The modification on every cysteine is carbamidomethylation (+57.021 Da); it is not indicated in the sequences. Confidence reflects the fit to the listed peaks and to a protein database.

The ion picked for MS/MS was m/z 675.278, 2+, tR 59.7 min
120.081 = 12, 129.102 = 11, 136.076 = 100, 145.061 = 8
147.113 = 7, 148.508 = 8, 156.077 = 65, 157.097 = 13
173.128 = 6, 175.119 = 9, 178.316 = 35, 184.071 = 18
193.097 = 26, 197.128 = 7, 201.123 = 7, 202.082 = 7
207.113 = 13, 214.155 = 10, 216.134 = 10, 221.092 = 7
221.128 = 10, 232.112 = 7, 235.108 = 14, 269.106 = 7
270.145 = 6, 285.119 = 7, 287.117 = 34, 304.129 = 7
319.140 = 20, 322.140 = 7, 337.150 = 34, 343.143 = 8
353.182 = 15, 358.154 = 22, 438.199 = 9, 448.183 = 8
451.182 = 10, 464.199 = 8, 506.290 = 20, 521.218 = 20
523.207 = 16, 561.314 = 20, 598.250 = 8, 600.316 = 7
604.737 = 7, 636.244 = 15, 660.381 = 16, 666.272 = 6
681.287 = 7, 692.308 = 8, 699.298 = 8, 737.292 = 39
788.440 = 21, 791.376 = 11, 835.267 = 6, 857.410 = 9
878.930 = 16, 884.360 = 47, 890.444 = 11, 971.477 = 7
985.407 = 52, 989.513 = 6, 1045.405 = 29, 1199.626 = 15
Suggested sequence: GSGYTFTDYAMH
Posterior probability: 0.99
Modified residues: none | Molecular formula: C60H80N14O20S | Theoretical neutral mass: 1348.5394 Da | Intensity explained: 52% | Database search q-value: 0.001 | Order taken from the database: G1-S2
Peaks accounted for: imm(F) = 120.081, imm(Y) = 136.076, b2 = 145.061, y1 = 156.077, b3-H2O = 184.071, int GY-CO = 193.097, b3 = 202.082, int YA-CO = 207.113, int GY = 221.092, int YA = 235.108, y2-H2O = 269.106, y2 = 287.117, int GYT-H2O = 304.129, int GYT = 322.140, y3 = 358.154, b5-H2O = 448.183, int TDYA = 451.182, y4 = 521.218, y5 = 636.244, parent-H2O++ = 666.272, y6 = 737.292, y7 = 884.360, y8 = 985.407

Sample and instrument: The sample originates from Homo sapiens. Sample conditions: method: Orbitrap Fusion Lumos, trypsin digest, EThcD. The peptides result from digestion with trypsin. The spectra were recorded with HCD fragmentation.